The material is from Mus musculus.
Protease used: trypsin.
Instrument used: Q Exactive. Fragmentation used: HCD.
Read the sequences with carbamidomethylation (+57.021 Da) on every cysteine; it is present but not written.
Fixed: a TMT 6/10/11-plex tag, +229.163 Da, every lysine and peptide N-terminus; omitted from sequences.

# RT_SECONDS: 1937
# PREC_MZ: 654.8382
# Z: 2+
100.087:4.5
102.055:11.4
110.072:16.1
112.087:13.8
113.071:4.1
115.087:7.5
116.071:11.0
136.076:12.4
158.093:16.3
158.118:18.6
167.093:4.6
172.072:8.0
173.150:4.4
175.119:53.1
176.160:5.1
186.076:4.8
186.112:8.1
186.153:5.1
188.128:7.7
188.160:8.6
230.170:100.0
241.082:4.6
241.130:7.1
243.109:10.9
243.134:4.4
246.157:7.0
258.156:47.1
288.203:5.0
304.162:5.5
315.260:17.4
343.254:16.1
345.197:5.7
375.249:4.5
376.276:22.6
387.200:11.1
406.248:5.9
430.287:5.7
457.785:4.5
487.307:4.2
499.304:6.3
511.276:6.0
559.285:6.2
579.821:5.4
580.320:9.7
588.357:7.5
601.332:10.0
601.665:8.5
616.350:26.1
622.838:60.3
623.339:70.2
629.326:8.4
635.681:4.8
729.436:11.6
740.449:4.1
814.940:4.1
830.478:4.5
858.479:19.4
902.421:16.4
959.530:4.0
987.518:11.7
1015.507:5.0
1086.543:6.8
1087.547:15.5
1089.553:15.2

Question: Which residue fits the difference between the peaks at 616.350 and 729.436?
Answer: It works out to 113.086, which fits leucine or isoleucine (L/I) (residue mass 113.084).

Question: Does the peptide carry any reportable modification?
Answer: Yes: oxidation on M8.

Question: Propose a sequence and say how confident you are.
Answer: ISGELEEM[Oxidation]R
Probability correct: 0.99
Runners-up: none close

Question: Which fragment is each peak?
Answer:
imm. E	102.055
imm. R-NH3	112.087
y1-NH3	158.093
y1	175.119
tag ion	230.170
y2-CH4SO	258.156
a1	315.260
b1	343.254
y3-CH4SO	387.200
b2	430.287
b3	487.307
a4	588.357
b4	616.350
precursor-CH4SO²⁺	622.838
precursor-CH4SO²⁺ M+1	623.339
y5-CH4SO	629.326
b5	729.436
a6	830.478
b6	858.479
y8-CH4SO	902.421
a7	959.530
b7	987.518

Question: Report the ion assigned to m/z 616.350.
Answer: It is b4 at m/z 616.350: the first 4 residues (ISGE), charge 1+.

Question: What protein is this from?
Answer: Nesprin-3 (Syne3, Q4FZC9), residues 298 to 306.

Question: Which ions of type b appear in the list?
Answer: b1, b2, b3, b4, b5, b6 and b7.

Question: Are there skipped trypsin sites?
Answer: There are none.